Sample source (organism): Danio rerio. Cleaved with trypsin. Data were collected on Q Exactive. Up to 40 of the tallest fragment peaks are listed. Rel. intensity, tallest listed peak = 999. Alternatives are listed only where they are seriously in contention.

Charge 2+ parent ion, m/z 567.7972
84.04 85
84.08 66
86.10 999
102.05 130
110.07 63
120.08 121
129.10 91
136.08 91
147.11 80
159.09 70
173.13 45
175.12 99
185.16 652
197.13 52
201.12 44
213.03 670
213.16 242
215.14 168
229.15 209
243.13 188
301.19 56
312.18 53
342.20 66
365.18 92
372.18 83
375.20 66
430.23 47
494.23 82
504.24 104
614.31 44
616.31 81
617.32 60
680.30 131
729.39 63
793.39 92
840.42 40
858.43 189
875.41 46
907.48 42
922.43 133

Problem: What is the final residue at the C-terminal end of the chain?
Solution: Lysine (K).

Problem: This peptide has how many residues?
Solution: Length: 9 residues.

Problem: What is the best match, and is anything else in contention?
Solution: VIELWEM(ox)AK
Confidence: 99%

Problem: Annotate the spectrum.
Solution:
147.11	y(1)
365.18	y(3)
494.23	y(4)
680.30	y(5)
793.39	y(6)
922.43	y(7)
213.16	b(2)
342.20	b(3)
129.10	y(1)-H2O
201.12	y(2)-NH3
301.19	y(3)-CH4SO
430.23	y(4)-CH4SO
616.31	y(5)-CH4SO
729.39	y(6)-CH4SO
858.43	y(7)-CH4SO
185.16	a(2)
215.14	internal IE-CO
243.13	internal IE
84.04	imm(E-H2O)
84.08	imm(K-NH3)
86.10	imm(L/I)
102.05	imm(E)
159.09	imm(W)

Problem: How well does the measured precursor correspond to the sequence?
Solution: The calculated m/z comes out at 567.7968, for an error of +0.7 ppm.

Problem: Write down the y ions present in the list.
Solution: y1, y3, y4, y5, y6 and y7.

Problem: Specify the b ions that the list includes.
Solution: b2 and b3.

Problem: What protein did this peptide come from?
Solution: Alpha-2-macroglobulin receptor-associated protein precursor (lrpap1, A0A8M1PJ59), residues 243 to 251.